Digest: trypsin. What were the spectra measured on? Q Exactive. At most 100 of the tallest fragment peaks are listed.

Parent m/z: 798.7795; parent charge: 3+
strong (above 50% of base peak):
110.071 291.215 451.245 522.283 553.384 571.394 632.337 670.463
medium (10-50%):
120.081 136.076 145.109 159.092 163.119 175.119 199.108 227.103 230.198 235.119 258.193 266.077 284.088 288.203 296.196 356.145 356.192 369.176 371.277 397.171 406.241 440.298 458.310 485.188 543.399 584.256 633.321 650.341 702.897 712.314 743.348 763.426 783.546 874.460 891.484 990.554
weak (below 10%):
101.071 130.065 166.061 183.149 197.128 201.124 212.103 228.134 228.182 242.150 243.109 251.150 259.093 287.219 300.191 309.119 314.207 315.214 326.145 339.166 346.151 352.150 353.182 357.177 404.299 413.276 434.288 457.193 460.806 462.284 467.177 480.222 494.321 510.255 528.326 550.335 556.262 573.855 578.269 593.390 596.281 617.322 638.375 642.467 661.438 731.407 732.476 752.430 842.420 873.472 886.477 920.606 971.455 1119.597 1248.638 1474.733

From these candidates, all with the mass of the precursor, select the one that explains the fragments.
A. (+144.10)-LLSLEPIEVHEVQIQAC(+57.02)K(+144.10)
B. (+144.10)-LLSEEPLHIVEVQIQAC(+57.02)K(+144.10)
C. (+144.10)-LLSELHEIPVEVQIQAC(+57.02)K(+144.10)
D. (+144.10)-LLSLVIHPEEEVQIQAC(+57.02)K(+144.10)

Option D: (+144.10)-LLSLVIHPEEEVQIQAC(+57.02)K(+144.10). Matched b and y ions stand at 15 for A, 14 for B, 14 for C and 22 for D.

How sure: 0.99
Assignments: imm. Q (101.071) | imm. H (110.071) | tag ion (145.109) | internal PE-CO (199.108) | internal LS (201.124) | internal PE (227.103) | internal VQ (228.134) | a1 (230.198) | internal HP (235.119) | internal QI (242.150) | internal IH (251.150) | b1 (258.193) | internal EE (259.093) | y1 (291.215) | internal LSL-H2O (296.196) | internal SLV (300.191) | internal LSL (314.207) | internal EVQ-H2O (339.166) | internal PEE (356.145) | internal EVQ (357.177) | b2 (371.277) | internal LSLV (413.276) | b3-H2O (440.298) | y2 (451.245) | b3 (458.310) | b7²⁺ (460.806) | internal PEEE (485.188) | y3 (522.283) | a4 (543.399) | b4-H2O (553.384) | b4 (571.394) | b9²⁺ (573.855) | internal PEEEV (584.256) | y4-NH3 (633.321) | b10²⁺ (638.375) | a5 (642.467) | y4 (650.341) | b5 (670.463) | b11²⁺ (702.897) | internal PEEEVQ (712.314) | b12²⁺ (752.430) | y5 (763.426) | b6 (783.546) | y6-NH3 (874.460) | y6 (891.484) | b7 (920.606) | y7 (990.554) | y8 (1119.597) | y9 (1248.638) | y11 (1474.733)